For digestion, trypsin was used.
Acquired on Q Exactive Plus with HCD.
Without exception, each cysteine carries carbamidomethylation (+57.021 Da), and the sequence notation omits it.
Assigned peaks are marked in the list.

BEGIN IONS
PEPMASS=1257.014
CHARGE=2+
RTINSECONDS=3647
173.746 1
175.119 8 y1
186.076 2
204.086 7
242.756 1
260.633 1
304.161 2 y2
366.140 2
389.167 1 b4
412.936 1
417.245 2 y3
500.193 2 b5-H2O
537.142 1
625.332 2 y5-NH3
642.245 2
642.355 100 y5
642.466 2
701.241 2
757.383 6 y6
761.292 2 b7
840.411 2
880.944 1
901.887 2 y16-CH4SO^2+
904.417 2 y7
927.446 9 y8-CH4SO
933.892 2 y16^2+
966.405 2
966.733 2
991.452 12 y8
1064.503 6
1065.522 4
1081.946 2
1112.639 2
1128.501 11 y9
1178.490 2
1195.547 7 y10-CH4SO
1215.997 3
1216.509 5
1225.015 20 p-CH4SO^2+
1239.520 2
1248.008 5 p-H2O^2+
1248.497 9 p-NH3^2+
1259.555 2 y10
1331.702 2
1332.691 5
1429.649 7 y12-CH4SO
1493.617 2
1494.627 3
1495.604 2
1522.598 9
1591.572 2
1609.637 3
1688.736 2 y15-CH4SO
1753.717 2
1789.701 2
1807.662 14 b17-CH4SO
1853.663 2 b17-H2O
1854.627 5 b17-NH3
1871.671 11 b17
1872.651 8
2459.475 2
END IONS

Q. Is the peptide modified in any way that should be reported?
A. Yes, specifically oxidation on M16.

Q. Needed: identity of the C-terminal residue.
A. Arginine, R.

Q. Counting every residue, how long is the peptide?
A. Peptide length = 22 residues.

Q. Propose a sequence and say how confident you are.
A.
1. ASETEENGSDSFMHSM(+15.99)DPQLER (prob. 99%)

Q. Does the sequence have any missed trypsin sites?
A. It has none.

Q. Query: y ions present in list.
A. y1, y2, y3, y5, y6, y7, y8, y9, y10 and y16.

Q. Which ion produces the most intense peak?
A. m/z 642.355, ion y5, the last 5 residues (PQLER), charge 1+.

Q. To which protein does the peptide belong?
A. Dynamin-1 (Dnm1, P39053), residues 636 to 657.